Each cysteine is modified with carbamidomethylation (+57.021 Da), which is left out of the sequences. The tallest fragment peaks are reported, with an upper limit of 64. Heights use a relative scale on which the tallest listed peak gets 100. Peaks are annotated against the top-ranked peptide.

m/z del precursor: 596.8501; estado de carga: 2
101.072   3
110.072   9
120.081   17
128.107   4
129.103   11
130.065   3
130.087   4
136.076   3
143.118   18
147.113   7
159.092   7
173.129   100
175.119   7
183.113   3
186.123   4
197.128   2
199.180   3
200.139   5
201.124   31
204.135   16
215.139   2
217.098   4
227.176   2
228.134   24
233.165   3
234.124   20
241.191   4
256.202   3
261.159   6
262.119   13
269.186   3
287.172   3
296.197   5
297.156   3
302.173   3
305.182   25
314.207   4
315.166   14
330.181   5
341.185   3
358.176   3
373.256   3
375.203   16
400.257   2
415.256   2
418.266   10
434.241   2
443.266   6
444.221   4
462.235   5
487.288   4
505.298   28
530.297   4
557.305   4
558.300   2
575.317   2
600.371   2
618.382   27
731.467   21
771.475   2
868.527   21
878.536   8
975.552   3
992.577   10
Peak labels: {"y1 +K": 147.113, "y2 +G": 204.135, "y3 +T": 305.182, "y4 +L": 418.266, "y5 +S": 505.298, "y6 +I": 618.382, "y7 +L": 731.467, "y8 +F": 878.536, "y9 +N": 992.577, "b2 +SL": 201.124, "b3 +N": 315.166, "b4 +F": 462.235, "b5 +L": 575.317, "y1-H2O": 129.103, "y1-NH3": 130.087, "y2-H2O": 186.123, "y4-H2O": 400.257, "y5-H2O": 487.288, "y6-H2O": 600.371, "y9-NH3": 975.552, "b2-H2O": 183.113, "b3-H2O": 297.156, "b4-H2O": 444.221, "b5-H2O": 557.305, "a2": 173.129, "a3": 287.172, "a4": 434.241, "int. LT-H2O": 197.128, "int. LI-CO": 199.180, "int. LN-CO": 200.139, "int. LT": 215.139, "int. LI": 227.176, "int. LN": 228.134, "int. FL-CO": 233.165, "int. NF-CO": 234.124, "int. FL": 261.159, "int. NF": 262.119, "int. LIS-H2O": 296.197, "int. SLT": 302.173, "int. LIS": 314.207, "int. LNF": 375.203, "int. ISLT": 415.256, "immonium F": 120.081}
Ranked matches:
  SLNFLISLTGK, likely
  SLNFIISLTGK, unlikely
Mass alone cannot separate the I and L versions.
Measured neutral mass: 1191.686 Da

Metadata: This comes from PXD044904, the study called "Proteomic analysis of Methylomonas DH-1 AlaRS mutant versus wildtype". The specimen is from Methylomonas sp. Experimental condition: strain: DH-1; material: cells; medium: nitrate mineral salts medium with 20% methane. The sample was digested using trypsin. For these measurements the instrument was Q Exactive Plus and fragmentation was done by HCD.